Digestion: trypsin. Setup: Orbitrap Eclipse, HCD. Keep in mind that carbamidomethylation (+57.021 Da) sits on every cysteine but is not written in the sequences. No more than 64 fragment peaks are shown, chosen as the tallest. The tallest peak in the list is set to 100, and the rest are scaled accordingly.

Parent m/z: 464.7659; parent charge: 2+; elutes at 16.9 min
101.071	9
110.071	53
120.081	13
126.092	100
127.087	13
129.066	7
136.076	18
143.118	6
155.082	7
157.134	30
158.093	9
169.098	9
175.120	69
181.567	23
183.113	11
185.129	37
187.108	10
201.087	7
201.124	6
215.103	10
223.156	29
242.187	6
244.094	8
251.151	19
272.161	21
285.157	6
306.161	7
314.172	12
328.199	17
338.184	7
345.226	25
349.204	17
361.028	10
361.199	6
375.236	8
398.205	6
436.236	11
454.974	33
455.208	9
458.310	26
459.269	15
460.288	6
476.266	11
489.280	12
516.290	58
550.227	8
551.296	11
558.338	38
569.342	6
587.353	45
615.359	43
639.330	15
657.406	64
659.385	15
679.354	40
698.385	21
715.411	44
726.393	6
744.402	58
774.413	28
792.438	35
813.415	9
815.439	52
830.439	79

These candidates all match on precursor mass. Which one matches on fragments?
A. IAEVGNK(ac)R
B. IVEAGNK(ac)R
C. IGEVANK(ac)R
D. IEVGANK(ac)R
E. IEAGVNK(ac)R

Choice A (IAEVGNK(ac)R). Matched fragment ions of the b and y series: 9 for A, 5 for B, 4 for C, 4 for D and 7 for E.

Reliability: very strong
Peak assignments:
* 126.092 = immonium K(ac)-NH3
* 143.118 = immonium K(ac)
* 157.134 = a2
* 158.093 = y1-NH3
* 175.120 = y1
* 185.129 = b2
* 314.172 = b3
* 328.199 = y2-NH3
* 345.226 = y2
* 459.269 = y3
* 516.290 = y4
* 615.359 = y5
* 726.393 = y6-H2O
* 744.402 = y6
* 815.439 = y7